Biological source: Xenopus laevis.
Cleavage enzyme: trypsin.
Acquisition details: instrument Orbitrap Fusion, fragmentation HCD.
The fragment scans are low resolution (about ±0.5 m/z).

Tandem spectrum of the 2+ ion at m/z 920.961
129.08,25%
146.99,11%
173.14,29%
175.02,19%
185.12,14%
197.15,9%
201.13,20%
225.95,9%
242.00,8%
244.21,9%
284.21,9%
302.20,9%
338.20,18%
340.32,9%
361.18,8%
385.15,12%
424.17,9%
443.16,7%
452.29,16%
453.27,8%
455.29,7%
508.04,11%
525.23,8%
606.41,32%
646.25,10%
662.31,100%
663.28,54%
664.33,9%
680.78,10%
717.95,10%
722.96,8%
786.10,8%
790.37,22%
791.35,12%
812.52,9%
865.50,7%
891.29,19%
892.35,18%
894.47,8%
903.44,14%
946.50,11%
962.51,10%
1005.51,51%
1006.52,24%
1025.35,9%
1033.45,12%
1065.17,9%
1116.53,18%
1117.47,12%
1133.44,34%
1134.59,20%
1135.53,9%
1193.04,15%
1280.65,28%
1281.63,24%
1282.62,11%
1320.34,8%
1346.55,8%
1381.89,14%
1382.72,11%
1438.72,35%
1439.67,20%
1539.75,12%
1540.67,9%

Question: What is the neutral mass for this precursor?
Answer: Applying (m/z − 1.00728) × 2 yields 1839.907 Da.

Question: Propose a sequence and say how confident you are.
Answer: SLTTGTFQNTQPLNYR
Probability: 99%
Alternative assignments: none found

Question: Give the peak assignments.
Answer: a2 at 173.14, y1 at 175.02, b2 at 201.13, b3-H2O at 284.21, b3 at 302.20, y2 at 338.20, b4-H2O at 385.15, b5-NH3 at 443.16, y3 at 452.29, y5 at 662.31, y5 iso1 at 663.28, y6 at 790.37, y6 iso1 at 791.35, y7 at 891.29, y8 at 1005.51, y8 iso1 at 1006.52, b10-H2O at 1033.45, y9-NH3 at 1116.53, y9-NH3 iso1 at 1117.47, y9 at 1133.44, y9 iso1 at 1134.59, y10 at 1280.65, y10 iso1 at 1281.63, y11 at 1381.89, y11 iso1 at 1382.72, y12 at 1438.72, y12 iso1 at 1439.67, y13 at 1539.75, y13 iso1 at 1540.67

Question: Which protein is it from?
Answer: Aldehyde dehydrogenase 9 family member A1 S homeolog (aldh9a1.S, Q7ZXX4), residues 24 to 39.